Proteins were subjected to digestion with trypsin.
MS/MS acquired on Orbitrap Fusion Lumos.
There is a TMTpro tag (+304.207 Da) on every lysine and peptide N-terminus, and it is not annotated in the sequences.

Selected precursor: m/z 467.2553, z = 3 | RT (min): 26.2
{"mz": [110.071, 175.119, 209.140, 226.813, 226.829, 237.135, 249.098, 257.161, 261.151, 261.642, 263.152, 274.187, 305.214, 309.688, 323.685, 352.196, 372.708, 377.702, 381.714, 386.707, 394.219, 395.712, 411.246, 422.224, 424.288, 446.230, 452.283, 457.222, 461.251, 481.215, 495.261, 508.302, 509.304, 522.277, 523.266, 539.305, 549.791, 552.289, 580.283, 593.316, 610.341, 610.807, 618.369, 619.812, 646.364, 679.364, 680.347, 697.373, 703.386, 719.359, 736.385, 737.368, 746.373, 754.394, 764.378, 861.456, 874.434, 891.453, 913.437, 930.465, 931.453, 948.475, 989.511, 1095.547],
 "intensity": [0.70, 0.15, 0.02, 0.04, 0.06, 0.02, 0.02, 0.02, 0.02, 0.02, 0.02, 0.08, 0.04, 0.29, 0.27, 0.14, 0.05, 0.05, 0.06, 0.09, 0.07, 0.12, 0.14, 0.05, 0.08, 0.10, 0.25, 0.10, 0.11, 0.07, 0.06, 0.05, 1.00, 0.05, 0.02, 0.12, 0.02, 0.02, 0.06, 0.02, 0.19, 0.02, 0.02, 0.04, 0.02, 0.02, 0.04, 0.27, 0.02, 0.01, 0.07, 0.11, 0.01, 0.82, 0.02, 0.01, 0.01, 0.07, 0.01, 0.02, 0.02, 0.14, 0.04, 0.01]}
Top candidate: FGHGSAQHVR
Certainty: firm
PTMs: only the fixed ones
Chemical formula: C55[13C]7H95N19[15N]2O16
Marked peaks: 175.12 (y1); 274.19 (y2); 411.25 (y3); 539.31 (y4); 610.34 (y5); 697.37 (y6); 754.39 (y7); 377.70 (y7++); 891.45 (y8); 446.23 (y8++); 948.48 (y9); 452.28 (b1); 509.30 (b2); 646.36 (b3); 323.69 (b3++); 703.39 (b4); 352.20 (b4++); 395.71 (b5++); 861.46 (b6); 989.51 (b7); 495.26 (b7++); 257.16 (y2-NH3); 394.22 (y3-NH3); 522.28 (y4-NH3); 261.64 (y4-NH3++); 593.32 (y5-NH3); 679.36 (y6-H2O); 680.35 (y6-NH3); 736.39 (y7-H2O); 737.37 (y7-NH3); 874.43 (y8-NH3); 930.47 (y9-H2O); 931.45 (y9-NH3); 386.71 (b5-H2O++); 422.22 (b6-H2O++); 424.29 (a1); 618.37 (a3); 461.25 (precursor-H2O+++); 209.14 (internal HV-CO); 237.14 (internal HV); 110.07 (Imm-H); 305.21 (cleaved tag)